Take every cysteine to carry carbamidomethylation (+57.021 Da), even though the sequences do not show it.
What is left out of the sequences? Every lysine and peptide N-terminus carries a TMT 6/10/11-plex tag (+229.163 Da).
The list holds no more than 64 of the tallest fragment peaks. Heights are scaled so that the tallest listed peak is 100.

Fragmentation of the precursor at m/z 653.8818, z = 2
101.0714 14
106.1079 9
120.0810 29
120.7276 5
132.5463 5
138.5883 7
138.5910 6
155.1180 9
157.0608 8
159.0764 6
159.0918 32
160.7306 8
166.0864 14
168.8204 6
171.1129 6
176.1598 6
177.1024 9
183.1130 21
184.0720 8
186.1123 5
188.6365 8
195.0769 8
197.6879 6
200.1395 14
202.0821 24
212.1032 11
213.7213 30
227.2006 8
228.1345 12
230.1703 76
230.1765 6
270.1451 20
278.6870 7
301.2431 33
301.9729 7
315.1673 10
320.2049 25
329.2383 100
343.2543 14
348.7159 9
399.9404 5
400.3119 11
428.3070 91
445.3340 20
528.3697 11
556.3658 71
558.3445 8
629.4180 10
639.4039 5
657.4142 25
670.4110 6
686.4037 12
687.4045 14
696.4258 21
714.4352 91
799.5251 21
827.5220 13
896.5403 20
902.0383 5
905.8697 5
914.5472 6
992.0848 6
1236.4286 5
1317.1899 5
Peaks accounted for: 166.0864 [y1 +F] | 329.2383 [b1 +V] | 428.3070 [b2 +V] | 556.3658 [b3 +Q] | 657.4142 [b4 +T] | 714.4352 [b5 +G] | 827.5220 [b6 +L] | 914.5472 [b7 +S] | 639.4039 [b4-H2O] | 696.4258 [b5-H2O] | 896.5403 [b7-H2O] | 301.2431 [a1] | 400.3119 [a2] | 528.3697 [a3] | 629.4180 [a4] | 799.5251 [a6] | 159.0764 [internal TG] | 171.1129 [internal GL] | 184.0720 [internal SN-H2O] | 200.1395 [internal VQ-CO] | 202.0821 [internal SN] | 228.1345 [internal VQ] | 315.1673 [internal LSN] | 101.0714 [imm Q] | 120.0810 [imm F] | 230.1703 [intact tag]
Match: VVQTGLSNLF
Estimated probability: 0.99
Also possible: none in contention
Modified residues: only the fixed ones; Molecular formula: C57[13C]4H100N13[15N]O17; Monoisotopic mass: 1305.7495 Da; Mass error: -0.4 ppm; Cleavages seen: 8 of 9; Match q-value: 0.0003; Specificity: one end was not made by the enzyme; Stretches of unproven order: N8-L9

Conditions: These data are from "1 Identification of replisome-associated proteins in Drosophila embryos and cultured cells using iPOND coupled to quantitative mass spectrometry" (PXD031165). The sample analysed here came from Drosophila melanogaster. The proteins were cleaved with trypsin. The data were collected using HCD fragmentation.